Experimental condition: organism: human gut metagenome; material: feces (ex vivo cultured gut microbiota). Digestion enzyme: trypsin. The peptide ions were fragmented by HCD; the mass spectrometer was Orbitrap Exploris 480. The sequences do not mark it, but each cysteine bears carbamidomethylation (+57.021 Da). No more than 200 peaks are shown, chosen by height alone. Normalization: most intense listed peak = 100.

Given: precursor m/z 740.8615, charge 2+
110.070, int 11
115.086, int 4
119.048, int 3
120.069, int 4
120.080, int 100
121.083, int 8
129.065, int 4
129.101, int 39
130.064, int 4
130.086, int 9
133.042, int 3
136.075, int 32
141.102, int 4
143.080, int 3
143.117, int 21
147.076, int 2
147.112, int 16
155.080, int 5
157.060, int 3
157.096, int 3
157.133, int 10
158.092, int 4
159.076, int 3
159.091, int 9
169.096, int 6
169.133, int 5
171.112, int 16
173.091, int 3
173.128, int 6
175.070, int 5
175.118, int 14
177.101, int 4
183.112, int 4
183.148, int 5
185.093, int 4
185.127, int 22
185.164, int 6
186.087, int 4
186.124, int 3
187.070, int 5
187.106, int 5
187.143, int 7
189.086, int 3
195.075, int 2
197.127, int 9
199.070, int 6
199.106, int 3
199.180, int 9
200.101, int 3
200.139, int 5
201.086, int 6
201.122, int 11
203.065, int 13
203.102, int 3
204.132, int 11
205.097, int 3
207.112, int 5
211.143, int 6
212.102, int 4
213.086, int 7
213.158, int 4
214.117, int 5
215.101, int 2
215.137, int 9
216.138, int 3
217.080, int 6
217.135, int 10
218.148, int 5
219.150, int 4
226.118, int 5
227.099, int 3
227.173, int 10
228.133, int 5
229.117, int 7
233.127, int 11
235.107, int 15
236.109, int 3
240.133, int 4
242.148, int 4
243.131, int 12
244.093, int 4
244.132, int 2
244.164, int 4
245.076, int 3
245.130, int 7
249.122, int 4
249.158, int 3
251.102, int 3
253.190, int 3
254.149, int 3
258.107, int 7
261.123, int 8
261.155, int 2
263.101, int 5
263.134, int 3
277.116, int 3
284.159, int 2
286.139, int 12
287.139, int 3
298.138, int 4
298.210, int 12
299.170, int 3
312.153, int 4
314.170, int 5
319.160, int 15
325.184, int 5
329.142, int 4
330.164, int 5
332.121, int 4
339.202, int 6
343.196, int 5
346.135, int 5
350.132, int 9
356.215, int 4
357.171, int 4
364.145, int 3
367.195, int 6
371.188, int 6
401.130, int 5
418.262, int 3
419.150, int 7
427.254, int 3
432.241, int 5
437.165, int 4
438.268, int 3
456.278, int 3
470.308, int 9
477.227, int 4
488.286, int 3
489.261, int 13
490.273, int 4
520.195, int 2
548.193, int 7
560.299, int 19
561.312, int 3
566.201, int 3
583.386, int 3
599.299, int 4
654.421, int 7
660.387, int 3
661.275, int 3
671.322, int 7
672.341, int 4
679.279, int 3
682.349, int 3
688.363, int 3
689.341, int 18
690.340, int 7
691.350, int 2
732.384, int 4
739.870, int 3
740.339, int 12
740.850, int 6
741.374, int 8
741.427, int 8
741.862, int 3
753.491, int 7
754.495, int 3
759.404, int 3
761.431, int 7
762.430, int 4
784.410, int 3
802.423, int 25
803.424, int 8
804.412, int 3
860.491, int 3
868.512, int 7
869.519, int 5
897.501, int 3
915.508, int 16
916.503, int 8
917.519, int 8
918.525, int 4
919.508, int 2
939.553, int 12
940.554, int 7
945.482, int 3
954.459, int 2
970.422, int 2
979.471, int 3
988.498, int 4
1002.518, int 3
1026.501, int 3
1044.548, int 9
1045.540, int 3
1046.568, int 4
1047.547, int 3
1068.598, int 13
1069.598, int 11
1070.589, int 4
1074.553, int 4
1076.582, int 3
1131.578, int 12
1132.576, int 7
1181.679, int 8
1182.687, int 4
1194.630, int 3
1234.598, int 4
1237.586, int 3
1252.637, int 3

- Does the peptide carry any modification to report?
  No, nothing to report.

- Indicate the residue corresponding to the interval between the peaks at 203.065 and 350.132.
  The residue matching the gap of 147.067 is phenylalanine (F), residue mass 147.068.

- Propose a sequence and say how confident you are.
  1) SDFSEIIEAGIDGK (almost certain, 99%)

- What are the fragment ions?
  120.080 (F immonium), 121.083 (F immonium isotope), 129.101 (y1-H2O), 130.086 (y1-NH3), 147.112 (y1), 175.070 (a2), 187.106 (y2-NH3), 203.065 (b2), 204.132 (y2), 242.148 (int(AGI)), 258.107 (int(EAG)), 286.139 (int(GID)), 312.153 (int(SEI-H2O)), 314.170 (int(IEA)), 319.160 (y3), 330.164 (int(SEI)), 332.121 (b3-H2O), 346.135 (int(FSE-H2O)), 350.132 (b3), 356.215 (int(EII)), 357.171 (int(AGID)), 364.145 (int(FSE)), 371.188 (int(IEAG)), 419.150 (b4-H2O), 427.254 (int(IIEA)), 432.241 (y4), 437.165 (b4), 489.261 (y5), 548.193 (b5-H2O), 560.299 (y6), 566.201 (b5), 661.275 (b6-H2O), 689.341 (y7), 690.340 (y7 isotope), 691.350 (y7 2nd isotope), 784.410 (y8-H2O), 802.423 (y8), 803.424 (y8 isotope), 897.501 (y9-H2O), 915.508 (y9), 1044.548 (y10), 1131.578 (y11), 1132.576 (y11 isotope)

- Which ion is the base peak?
  m/z 120.080 represents F immonium, namely the immonium ion of phenylalanine.